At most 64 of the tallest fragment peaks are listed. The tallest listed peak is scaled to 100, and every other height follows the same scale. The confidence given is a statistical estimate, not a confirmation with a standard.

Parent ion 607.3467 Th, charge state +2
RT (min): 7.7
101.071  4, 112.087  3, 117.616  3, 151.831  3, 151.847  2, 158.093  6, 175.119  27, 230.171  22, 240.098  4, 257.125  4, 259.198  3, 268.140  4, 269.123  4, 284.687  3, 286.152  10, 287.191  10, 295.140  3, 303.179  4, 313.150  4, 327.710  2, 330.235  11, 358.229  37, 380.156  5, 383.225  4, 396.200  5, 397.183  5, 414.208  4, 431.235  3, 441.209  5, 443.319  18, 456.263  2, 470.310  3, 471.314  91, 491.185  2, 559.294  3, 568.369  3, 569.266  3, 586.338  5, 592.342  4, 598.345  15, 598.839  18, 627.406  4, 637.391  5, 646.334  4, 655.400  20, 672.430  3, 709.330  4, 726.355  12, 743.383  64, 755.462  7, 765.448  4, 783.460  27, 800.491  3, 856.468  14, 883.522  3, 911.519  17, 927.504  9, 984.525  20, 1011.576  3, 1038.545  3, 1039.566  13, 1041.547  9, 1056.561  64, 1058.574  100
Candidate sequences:
1. (+229.16)-GALPSQQQR: secure, 99%
Modifications: a TMT 6/10/11-plex tag on the N-terminus | Formula: C48[13C]4H89N16[15N]O16 | Calculated monoisotopic mass: 1212.6778 Da | Mass error: +0.9 ppm | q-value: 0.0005 | Stretches of unproven order: none
What each peak is:
y1 175.12
y2 303.18
y3 431.24
y4 559.29
y5 646.33
y6 743.38
y7 856.47
y8 927.50
b1 287.19
b2 358.23
b3 471.31
b4 568.37
b5 655.40
b6 783.46
b7 911.52
b8 1039.57
y1-17 158.09
y2-17 286.15
y3-17 414.21
y6-17 726.36
b5-18 637.39
b6-18 765.45
a1 259.20
a2 330.24
a3 443.32
a5 627.41
a6 755.46
a7 883.52
a8 1011.58
parent-18^2 598.35
parent-17^2 598.84
internal QQ 257.13
internal PSQ-18 295.14
internal PSQ 313.15
internal PSQQ 441.21
internal PSQQQ 569.27
imm(Q) 101.07
imm(R-17) 112.09
cleaved tag 230.17

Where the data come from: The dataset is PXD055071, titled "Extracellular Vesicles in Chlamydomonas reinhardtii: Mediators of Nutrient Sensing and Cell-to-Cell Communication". Taxon: Chlamydomonas reinhardtii. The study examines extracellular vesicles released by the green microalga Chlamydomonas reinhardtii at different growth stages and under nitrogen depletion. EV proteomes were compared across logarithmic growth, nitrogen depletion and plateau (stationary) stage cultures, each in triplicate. Sample conditions: material: extracellular vesicles from culture medium. The enzyme used for digestion was trypsin. Peptides were fragmented with HCD and the spectra were recorded on Orbitrap Fusion.